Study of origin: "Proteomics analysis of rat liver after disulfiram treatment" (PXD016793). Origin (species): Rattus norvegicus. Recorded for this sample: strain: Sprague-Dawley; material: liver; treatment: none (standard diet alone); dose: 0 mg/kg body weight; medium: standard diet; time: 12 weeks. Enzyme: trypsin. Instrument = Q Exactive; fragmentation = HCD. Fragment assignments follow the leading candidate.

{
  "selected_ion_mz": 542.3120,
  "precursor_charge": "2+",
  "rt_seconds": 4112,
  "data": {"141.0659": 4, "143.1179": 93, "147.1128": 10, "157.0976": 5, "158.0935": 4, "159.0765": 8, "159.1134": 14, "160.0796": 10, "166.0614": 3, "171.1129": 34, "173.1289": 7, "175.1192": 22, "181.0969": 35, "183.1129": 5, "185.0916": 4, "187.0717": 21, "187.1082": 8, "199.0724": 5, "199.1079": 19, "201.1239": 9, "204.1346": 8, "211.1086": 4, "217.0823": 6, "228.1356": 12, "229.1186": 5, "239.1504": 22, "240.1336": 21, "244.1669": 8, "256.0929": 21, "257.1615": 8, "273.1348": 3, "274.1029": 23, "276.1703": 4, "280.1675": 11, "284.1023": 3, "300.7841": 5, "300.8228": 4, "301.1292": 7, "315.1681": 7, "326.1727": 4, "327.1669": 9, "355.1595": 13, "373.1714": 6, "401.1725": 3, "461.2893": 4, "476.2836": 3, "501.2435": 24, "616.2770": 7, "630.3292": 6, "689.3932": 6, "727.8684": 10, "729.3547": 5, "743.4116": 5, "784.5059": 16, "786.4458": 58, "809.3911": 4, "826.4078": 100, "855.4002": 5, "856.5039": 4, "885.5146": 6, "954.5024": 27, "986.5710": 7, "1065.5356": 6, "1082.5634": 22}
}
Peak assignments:
175.1192  y1
276.1703  y2
476.2836  y4
689.3932  y6
786.4458  y7
885.5146  y8
986.5710  y9
199.1079  b2
158.0935  y1-NH3
181.0969  b2-H2O
280.1675  b3-H2O
171.1129  a2
315.1681  internal NVT
Sequence: PTVPNVTVTR
Est. probability: 0.99
Other possibilities: -
Precursor error: +1.0 ppm
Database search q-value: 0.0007
Protein's organism: Rattus norvegicus
Measured neutral mass: 1082.609 Da
Cleavage: one end was not made by the enzyme